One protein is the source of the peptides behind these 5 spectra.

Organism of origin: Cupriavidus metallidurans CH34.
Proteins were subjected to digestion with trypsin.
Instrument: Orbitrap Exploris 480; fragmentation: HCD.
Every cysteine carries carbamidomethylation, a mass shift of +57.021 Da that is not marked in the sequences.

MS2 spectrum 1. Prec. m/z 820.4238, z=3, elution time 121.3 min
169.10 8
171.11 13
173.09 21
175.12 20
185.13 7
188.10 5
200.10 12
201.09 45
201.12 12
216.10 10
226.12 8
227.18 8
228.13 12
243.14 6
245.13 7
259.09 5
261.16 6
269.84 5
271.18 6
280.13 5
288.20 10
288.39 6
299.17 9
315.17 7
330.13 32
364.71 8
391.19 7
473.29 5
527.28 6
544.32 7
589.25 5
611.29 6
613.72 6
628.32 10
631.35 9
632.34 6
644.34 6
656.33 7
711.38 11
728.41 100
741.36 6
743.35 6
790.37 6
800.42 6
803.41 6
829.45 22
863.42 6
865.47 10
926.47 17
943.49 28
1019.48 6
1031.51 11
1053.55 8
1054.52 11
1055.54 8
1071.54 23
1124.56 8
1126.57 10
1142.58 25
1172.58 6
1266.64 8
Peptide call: AEEVGGLAYLNSLAQNTPSAANIR [99%]
Peak assignments: y1 (175.12), y2 (288.20), y4 (473.29), y5 (544.32), y6 (631.35), y7 (728.41), y7²⁺ (364.71), y8 (829.45), y9 (943.49), y10 (1071.54), y11 (1142.58), b2 (201.09), b3 (330.13), b7 (656.33), y2-NH3 (271.18), y5-NH3 (527.28), y7-NH3 (711.38), y9-NH3 (926.47), y10-H2O (1053.55), y10-NH3 (1054.52), y11-H2O (1124.56), a2 (173.09), int. GL (171.11), int. LA (185.13), int. NT-CO (188.10), int. AQ (200.10), int. SL (201.12), int. NT (216.10), int. LN (228.13), int. EE (259.09), int. ANI (299.17), int. LNS (315.17)

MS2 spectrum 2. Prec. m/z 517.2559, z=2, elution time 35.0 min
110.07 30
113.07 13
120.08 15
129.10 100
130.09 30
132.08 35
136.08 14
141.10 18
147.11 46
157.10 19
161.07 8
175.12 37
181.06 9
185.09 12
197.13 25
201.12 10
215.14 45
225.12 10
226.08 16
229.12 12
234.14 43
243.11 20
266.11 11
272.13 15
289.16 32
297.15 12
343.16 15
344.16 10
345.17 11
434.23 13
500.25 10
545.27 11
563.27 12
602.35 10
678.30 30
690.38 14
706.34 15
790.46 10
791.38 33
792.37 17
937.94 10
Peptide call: ELLDEAESK [99%]
Peak assignments: y1 (147.11), y2 (234.14), y4 (434.23), y5 (563.27), y6 (678.30), y7 (791.38), y1-H2O (129.10), y1-NH3 (130.09), y3-H2O (345.17), y5-H2O (545.27), b2-H2O (225.12), a2 (215.14)

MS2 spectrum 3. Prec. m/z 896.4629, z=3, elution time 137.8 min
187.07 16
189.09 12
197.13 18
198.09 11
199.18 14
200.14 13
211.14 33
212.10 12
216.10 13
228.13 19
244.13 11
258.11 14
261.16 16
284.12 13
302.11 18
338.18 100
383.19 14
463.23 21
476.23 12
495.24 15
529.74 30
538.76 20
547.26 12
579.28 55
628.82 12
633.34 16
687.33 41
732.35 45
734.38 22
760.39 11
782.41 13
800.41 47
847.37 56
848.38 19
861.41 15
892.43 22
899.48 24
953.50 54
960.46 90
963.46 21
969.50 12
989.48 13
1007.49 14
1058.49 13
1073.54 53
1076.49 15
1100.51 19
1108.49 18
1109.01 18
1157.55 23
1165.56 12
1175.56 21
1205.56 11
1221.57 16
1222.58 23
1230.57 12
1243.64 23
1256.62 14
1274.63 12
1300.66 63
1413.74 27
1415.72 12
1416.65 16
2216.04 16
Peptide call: VPPHSIEAEQSVLGGLLLDNAAWDR [99%]
Peak assignments: y3 (476.23), y4 (547.26), y6 (732.35), y7 (847.37), y8 (960.46), y9 (1073.54), y11 (1243.64), y12 (1300.66), y13 (1413.74), y15²⁺ (800.41), b2 (197.13), b7 (760.39), b11 (1175.56), b12 (1274.63), b11-H2O (1157.55), b11-H2O²⁺ (579.28), b12-H2O (1256.62), b12-H2O²⁺ (628.82), b19-H2O²⁺ (969.50), int. QS-H2O (198.09), int. QS (216.10), int. LGG (228.13), int. EQ (258.11), int. WD (302.11)
Further peaks fit a co-eluting peptide: KADGSLDLVSTSNAATPLTTDAKPLLTCDVWEHAYYIDYR, 5+, precursor 895.04. Ions: b2 (200.14), y2 (338.18), b7 (687.33), b9 (899.48), y7 (963.46), y8 (1100.51)

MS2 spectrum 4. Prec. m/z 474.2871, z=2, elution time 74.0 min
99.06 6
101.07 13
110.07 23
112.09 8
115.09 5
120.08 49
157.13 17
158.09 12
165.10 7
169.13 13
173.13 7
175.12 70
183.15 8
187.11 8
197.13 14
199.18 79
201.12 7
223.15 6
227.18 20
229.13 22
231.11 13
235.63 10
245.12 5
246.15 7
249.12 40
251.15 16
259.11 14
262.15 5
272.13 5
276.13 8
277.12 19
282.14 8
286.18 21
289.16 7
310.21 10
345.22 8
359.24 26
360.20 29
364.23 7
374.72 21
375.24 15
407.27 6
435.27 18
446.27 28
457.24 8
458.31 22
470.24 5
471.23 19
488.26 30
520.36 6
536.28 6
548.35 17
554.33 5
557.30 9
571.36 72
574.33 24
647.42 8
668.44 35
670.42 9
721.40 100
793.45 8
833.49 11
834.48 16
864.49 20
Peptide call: LIFQSIAR [99%]
Peak assignments: y1 (175.12), y2 (246.15), y3 (359.24), y4 (446.27), y5 (574.33), y6 (721.40), y7 (834.48), b2 (227.18), y1-NH3 (158.09), y2-NH3 (229.13), y5-NH3 (557.30), a2 (199.18), imm. Q (101.07), imm. R-NH3 (112.09), imm. F (120.08)
Further peaks fit a co-eluting peptide: ALLHLVADVQANR, 3+, precursor 473.94. Ions: y2 (289.16), y3 (360.20), b4 (435.27), y4 (488.26), b5 (548.35), b6 (647.42), b8 (833.49)

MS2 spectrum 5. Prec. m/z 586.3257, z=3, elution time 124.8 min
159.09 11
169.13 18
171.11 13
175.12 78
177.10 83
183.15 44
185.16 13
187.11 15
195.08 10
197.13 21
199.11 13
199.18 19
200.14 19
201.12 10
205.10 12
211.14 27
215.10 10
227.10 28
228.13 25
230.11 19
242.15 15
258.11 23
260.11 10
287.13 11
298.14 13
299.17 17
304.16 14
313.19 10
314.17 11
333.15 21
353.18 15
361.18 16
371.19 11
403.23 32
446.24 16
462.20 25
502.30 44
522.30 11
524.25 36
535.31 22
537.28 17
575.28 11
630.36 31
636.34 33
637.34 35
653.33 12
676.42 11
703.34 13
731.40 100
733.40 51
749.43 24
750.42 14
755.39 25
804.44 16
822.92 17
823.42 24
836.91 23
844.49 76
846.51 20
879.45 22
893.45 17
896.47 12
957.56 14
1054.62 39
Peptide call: GFQEIQPLLTQVVER [99%]
Peak assignments: y1 (175.12), y2 (304.16), y3 (403.23), y4 (502.30), y5 (630.36), y6 (731.40), y7 (844.49), y8 (957.56), y9 (1054.62), b2 (205.10), b3 (333.15), b4 (462.20), b5 (575.28), b6 (703.34), y2-NH3 (287.13), a2 (177.10), int. PL-CO (183.15), int. QV-CO (200.14), int. PL (211.14), int. QV (228.13), int. TQ (230.11), int. IQ (242.15), int. QE (258.11), int. QEI-H2O (353.18), int. QEI (371.19)

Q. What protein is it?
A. Replicative DNA helicase (dnaB, Q1LLX2).

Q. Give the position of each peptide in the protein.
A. VPPHSIEAEQSVLGGLLLDNAAWDR (15-39), LIFQSIAR (56-63), AEEVGGLAYLNSLAQNTPSAANIR (86-109), ELLDEAESK (145-153), GFQEIQPLLTQVVER (167-181).

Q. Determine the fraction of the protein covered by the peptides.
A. 81 of its 463 residues (17%).